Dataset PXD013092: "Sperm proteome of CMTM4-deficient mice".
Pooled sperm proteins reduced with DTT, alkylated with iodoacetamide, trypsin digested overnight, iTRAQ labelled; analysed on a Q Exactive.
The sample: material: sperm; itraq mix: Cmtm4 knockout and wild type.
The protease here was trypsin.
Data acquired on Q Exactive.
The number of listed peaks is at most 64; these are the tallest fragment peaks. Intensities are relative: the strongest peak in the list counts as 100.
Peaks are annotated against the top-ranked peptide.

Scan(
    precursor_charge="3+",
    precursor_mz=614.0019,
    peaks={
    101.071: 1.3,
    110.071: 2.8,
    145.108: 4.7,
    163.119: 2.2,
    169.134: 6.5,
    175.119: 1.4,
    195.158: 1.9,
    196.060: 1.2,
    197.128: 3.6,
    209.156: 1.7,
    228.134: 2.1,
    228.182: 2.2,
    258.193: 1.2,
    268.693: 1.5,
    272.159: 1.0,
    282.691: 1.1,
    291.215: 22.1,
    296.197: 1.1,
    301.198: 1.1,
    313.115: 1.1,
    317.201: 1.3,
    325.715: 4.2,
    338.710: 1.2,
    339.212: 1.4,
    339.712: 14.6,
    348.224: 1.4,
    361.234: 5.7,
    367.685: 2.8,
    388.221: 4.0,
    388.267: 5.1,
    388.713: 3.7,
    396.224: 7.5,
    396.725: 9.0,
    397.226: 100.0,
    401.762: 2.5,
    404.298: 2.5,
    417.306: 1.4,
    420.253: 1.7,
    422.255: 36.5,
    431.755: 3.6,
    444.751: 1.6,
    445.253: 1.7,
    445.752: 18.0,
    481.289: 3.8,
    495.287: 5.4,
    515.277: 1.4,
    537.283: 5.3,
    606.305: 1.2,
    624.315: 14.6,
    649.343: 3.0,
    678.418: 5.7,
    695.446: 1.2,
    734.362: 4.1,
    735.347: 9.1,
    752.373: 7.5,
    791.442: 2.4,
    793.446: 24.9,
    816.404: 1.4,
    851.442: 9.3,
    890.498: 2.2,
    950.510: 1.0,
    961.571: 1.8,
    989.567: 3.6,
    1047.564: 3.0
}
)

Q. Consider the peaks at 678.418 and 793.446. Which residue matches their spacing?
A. The residue mass of aspartate (D) is 115.027, which matches the gap of 115.028.

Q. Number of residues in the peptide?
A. The peptide is 12 residues long.

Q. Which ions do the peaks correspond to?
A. {"immonium Q": 101.071, "tag ion": 145.108, "int PV-CO": 169.134, "int PV": 197.128, "b1^2+": 209.156, "int VQ": 228.134, "b2^2+": 282.691, "y1": 291.215, "int PVV": 296.197, "b3^2+": 339.712, "y5-H2O^2+": 367.685, "b4-H2O^2+": 388.221, "b4-NH3^2+": 388.713, "b4^2+": 397.226, "b1": 417.306, "y2": 422.255, "b5^2+": 445.752, "b6^2+": 495.287, "y8-H2O^2+": 515.277, "y3": 537.283, "y4-H2O": 606.305, "y4": 624.315, "b3": 678.418, "y5-H2O": 734.362, "y5-NH3": 735.347, "y5": 752.373, "b4": 793.446, "y6": 851.442, "b5": 890.498, "y7": 950.510, "a6": 961.571, "b6": 989.567, "y8": 1047.564}

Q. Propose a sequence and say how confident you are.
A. {"(itraq4)-K(itraq4)FNDPVVQSDMK(itraq4)": 0.99}